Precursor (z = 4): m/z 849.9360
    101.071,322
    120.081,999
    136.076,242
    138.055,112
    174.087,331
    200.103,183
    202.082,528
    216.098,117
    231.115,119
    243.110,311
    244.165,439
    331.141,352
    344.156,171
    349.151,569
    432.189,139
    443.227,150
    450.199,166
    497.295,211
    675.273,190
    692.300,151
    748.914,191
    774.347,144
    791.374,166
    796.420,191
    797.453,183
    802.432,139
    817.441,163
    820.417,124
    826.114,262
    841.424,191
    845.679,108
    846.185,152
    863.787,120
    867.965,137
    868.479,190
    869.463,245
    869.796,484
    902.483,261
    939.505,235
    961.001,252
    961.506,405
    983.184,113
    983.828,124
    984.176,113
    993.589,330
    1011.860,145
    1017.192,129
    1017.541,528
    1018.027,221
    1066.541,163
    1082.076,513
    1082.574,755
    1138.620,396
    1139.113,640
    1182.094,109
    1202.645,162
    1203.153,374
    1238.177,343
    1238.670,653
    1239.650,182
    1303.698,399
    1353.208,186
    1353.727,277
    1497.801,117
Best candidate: NSFTNQVMAQIELWTHPDKYPVGVHFLPK
ID confidence: very strong
Modifications: none; Molecular formula: C158H234N40O42S; Monoisotopic mass: 3395.7125 Da; Explained intensity: 81%; Precursor neutral mass: 3395.715 Da; Residues whose order the peaks leave open: N1-S2, N5-Q6, P17-Y20, P21-V22, G23-L27, P28-K29
Fragment annotation:
y2 +PK: 244.165
y7: 797.453
y9 +PV: 993.589
y9 2+: 497.295
y13 2+: 748.914
y14 2+ +H: 817.441
y15 2+ +T: 867.965
y16 2+ +W: 961.001
y17 2+ +L: 1017.541
y18 2+ +E: 1082.076
y19 2+ +I: 1138.620
y20 2+ +Q: 1202.645
y21 2+ +A: 1238.177
y22 2+ +M: 1303.698
y22 3+: 869.463
y23 2+ +V: 1353.208
y23 3+: 902.483
y25 3+ +NQ: 983.184
b2 +NS: 202.082
b3 +F: 349.151
b4 +T: 450.199
b6 +NQ: 692.300
b7 +V: 791.374
b3-H2O: 331.141
b4-H2O: 432.189
b6-NH3: 675.273
b7-NH3: 774.347
a2: 174.087
p-NH3 4+: 845.679
internal AQ: 200.103
internal TN: 216.098
internal VM: 231.115
internal NQ: 243.110
internal TNQ: 344.156
internal TNQV: 443.227
Imm-Q: 101.071
Imm-F: 120.081
Imm-Y: 136.076
y22 3+ isotope: 869.796
y16 2+ isotope: 961.506
y18 2+ isotope: 1082.574
y19 2+ isotope: 1139.113
y20 2+ isotope: 1203.153
y21 2+ isotope: 1238.670

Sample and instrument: The biological source of the sample is Homo sapiens. Sample details: strain: Jurkat; extract: K-GG peptide immunoprecipitation; method: SILAC triple labelling (light/medium/heavy), basic reversed-phase fractionation; fraction: basic reversed-phase fraction 5. Precursor fragmentation: HCD.